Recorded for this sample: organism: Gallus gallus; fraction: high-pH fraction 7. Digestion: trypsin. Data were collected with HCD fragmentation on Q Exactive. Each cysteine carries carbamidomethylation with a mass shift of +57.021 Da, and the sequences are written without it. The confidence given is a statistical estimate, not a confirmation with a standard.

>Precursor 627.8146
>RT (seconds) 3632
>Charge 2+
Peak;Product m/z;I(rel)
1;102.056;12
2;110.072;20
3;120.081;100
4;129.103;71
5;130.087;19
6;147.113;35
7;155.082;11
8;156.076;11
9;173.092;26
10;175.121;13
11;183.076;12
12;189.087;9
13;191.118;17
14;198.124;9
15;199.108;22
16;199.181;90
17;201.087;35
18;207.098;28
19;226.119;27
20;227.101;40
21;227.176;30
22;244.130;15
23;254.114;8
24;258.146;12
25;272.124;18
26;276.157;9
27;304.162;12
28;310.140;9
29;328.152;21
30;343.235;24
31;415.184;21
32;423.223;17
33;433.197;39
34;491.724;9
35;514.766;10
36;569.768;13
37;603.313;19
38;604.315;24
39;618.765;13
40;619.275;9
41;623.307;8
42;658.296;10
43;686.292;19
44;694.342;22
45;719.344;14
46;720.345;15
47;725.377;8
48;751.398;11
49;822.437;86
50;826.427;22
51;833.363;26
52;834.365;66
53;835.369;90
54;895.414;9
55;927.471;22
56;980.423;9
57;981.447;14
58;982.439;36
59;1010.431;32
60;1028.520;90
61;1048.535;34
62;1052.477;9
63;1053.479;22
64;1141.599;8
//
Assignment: KPPDAELAPETS
Estimated confidence: moderate
Measured neutral mass: 1253.615 Da
Fragment ions: {"Imm-E": 102.056, "y2-H2O": 189.087, "y2": 207.098, "y4-H2O": 415.184, "y4": 433.197, "b7": 751.398, "b8": 822.437, "b10": 1048.535}